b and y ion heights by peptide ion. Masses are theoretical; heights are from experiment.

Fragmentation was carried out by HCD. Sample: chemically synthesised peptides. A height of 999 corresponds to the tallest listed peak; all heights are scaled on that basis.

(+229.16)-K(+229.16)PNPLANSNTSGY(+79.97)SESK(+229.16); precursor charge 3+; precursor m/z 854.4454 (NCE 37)
294.22 190 b1^2+
376.28 450 y1
399.77 959 b3^2+
448.29 370 b4^2+
463.31 559 y2
504.83 999 b5^2+
540.35 719 b6^2+
587.43 809 b1
592.35 250 y3
597.37 579 b7^2+
640.89 270 b8^2+
679.38 519 y4
697.91 380 b9^2+
748.44 110 b10^2+
791.95 50 b11^2+
798.52 330 b3
820.46 50 b12^2+
922.41 130 y5
979.43 360 y6
987.95 40 y16^2+
1008.66 110 b5
1066.47 340 y7
1079.70 140 b6
1167.51 130 y8
1193.74 110 b7
1281.56 50 y9
1368.59 60 y10
1394.82 50 b9

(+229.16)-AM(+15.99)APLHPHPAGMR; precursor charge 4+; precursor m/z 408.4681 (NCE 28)
175.12 100 y1
266.14 999 y5^2+
301.21 170 b1
301.49 20 y8^3+
334.67 30 y6^2+
363.18 330 y3
367.53 30 b8^3+
371.53 80 y10^3+
383.19 140 y7^2+
395.21 10 y11^3+
399.88 10 b9^3+
423.56 20 b10^3+
433.74 170 b6^2+
434.22 410 y4
448.24 200 b2
451.72 140 y8^2+
482.27 60 b7^2+
508.27 30 y9^2+
519.28 220 b3
531.27 300 y5
550.80 350 b8^2+
556.79 150 y10^2+
592.31 20 y11^2+
668.33 40 y6
729.42 90 b5
765.38 140 y7
866.48 90 b6

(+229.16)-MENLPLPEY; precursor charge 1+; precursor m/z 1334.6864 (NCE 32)
361.21 100 b1
408.18 230 y3
490.25 220 b2
521.26 10 y4
604.30 939 b3
618.31 40 y5
717.38 999 b4
731.40 10 y6
814.43 330 b5
927.52 500 b6
1153.61 80 b8

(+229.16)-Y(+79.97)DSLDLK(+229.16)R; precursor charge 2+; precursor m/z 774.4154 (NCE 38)
175.12 599 y1
473.20 170 b1
480.81 230 y6^2+
532.38 100 y2
588.23 649 b2
645.46 999 y3
675.26 80 b3
687.36 240 b7^2+
760.49 120 y4
788.34 90 b4
873.57 60 y5
903.37 679 b5
960.60 390 y6
1016.45 50 b6
1075.63 70 y7
1373.71 140 b7

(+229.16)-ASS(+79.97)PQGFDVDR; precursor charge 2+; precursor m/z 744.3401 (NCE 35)
175.12 999 y1
290.15 70 y2
301.21 420 b1
388.24 190 b2
389.21 729 y3
504.24 70 y4
555.24 30 b3
651.31 50 y5
708.33 160 y6
780.35 30 b5
836.39 20 y7
837.37 20 b6
933.44 719 y8
1099.47 40 b8

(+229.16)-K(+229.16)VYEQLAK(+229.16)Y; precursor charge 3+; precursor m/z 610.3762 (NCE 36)
182.08 29 y1
294.22 23 b1^2+
343.75 38 b2^2+
425.28 38 b3^2+
489.80 75 b4^2+
539.34 55 y2
553.83 137 b5^2+
587.43 26 b1
610.38 999 y3
645.89 55 b7^2+
686.50 14 b2
723.46 55 y4
849.56 8 b3
851.52 38 y5
978.60 29 b4
980.56 33 y6
1106.66 23 b5
1143.62 26 y7
1219.75 15 b6
1242.69 21 y8
1290.78 21 b7